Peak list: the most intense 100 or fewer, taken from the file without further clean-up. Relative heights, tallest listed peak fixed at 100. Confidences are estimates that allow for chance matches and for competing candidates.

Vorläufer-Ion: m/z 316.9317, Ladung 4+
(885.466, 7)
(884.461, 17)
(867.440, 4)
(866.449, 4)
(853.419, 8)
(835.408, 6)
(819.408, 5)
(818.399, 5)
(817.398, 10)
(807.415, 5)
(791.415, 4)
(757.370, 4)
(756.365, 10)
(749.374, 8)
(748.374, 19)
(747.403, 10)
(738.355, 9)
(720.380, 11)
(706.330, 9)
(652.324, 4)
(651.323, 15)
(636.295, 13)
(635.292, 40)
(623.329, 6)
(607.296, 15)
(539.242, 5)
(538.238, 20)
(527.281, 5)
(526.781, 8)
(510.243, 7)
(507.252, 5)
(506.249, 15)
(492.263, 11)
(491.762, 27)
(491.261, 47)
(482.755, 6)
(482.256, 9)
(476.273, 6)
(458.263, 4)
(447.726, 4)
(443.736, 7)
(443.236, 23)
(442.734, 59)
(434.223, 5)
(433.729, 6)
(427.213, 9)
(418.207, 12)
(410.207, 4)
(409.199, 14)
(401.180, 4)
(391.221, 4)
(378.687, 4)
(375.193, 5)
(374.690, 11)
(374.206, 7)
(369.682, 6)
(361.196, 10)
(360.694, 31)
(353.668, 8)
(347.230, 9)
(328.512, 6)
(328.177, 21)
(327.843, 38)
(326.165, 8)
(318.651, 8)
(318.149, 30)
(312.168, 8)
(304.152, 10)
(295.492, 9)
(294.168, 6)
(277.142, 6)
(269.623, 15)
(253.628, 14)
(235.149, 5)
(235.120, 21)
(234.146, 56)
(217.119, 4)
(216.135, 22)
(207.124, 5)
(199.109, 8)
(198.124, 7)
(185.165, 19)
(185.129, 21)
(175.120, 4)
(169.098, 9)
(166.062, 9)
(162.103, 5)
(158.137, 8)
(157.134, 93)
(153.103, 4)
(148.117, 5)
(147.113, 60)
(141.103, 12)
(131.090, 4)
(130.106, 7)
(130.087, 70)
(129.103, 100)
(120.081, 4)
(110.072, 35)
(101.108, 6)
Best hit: VLAPHRDELSK
Assignment confidence: 99%
Modifications: none
Chemical formula: C55H93N17O17
Theoretical neutral mass: 1263.6935 Da
Mass error: +3.3 ppm
Bonds covered: 8 of 10
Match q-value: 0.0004
Termini: one end was not made by the enzyme
Stretches of unproven order: V1-L2, R6-D7
Assignments: 129.103 = y1-H2O; 157.134 = internal-LA-CO; 130.087 = y1-NH3; 147.113 = y1; 442.734 = y7++; 234.146 = y2; 491.261 = y8++; 635.292 = internal-PHRDE; 327.843 = y8+++; 110.072 = H immonium; 491.762 = y8++ M+1; 443.236 = y7++ M+1; 216.135 = y2-H2O; 185.129 = internal-LA; 235.120 = internal-PH; 328.177 = y8+++ M+1; 538.238 = internal-HRDE; 748.374 = internal-PHRDEL; 185.165 = a2; 884.461 = y7; 506.249 = internal-PHRD; 409.199 = internal-HRD; 636.295 = internal-PHRDE M+1; 141.103 = internal-AP-CO; 492.263 = y8++ M+2; 747.403 = y6; 347.230 = y3; 295.492 = y7+++; 169.098 = internal-AP; 482.256 = y8-H2O++; 749.374 = internal-PHRDEL M+1; 158.137 = internal-LA-CO M+1; 526.781 = y9++; 130.106 = y1-H2O M+1; 374.206 = y6++; 885.466 = y7 M+1; 443.736 = y7++ M+2; 476.273 = y4; 433.729 = y7-H2O++; 101.108 = K immonium; 482.755 = y8-H2O++ M+1; 294.168 = internal-HR; 328.512 = y8+++ M+2; 207.124 = internal-PH-CO; 539.242 = internal-HRDE M+1; 434.223 = y7-NH3++; 507.252 = internal-PHRD M+1; 235.149 = y2 M+1; 527.281 = y9++ M+1; 148.117 = y1 M+1; 401.180 = internal-RDE; 866.449 = y7-H2O; 867.440 = y7-NH3; 217.119 = y2-NH3; 391.221 = internal-PHR; 131.090 = y1-NH3 M+1; 458.263 = y4-H2O

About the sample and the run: Species sampled: Equus caballus. The sample: material: synovial fluid; extract: native (no depletion). Digestion protease: trypsin. Instrument | Q Exactive.